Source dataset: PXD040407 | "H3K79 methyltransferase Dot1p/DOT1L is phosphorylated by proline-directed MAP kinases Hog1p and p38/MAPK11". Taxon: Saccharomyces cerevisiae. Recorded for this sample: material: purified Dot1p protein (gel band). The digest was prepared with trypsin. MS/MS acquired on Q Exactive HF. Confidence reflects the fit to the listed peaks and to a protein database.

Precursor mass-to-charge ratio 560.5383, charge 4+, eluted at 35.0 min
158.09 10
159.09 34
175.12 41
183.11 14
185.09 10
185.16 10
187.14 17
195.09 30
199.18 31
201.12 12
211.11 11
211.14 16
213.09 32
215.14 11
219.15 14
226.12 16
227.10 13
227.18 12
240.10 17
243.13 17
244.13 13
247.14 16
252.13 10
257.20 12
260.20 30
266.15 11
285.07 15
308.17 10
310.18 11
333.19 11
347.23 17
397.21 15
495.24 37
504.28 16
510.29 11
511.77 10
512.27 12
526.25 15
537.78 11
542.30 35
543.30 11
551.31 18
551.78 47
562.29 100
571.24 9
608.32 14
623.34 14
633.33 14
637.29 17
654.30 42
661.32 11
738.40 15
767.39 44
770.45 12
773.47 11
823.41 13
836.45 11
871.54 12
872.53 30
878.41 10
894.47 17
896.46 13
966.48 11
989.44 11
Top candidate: KKPEFM[Oxidation]PDLLEQIQESYK - 0.99
Mods: oxidation on M6
Formula: C101H159N23O32S
Calculated monoisotopic mass: 2238.1242 Da
Bonds covered: 9 of 17
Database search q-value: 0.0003
Source protein: DUB-associated factor 1 (DUF1, Q99247)
Protein's organism: Saccharomyces cerevisiae
Observed mass: 2238.124 Da
Residues whose order the peaks leave open: P3-D8, E11-Q12, Y17-K18
Fragment ions: 310.18 y2, 397.21 y3, 526.25 y4, 654.30 y5, 767.39 y6, 257.20 b2, 495.24 b8 2+, 551.78 b9 2+, 608.32 b10 2+, 637.29 y5-NH3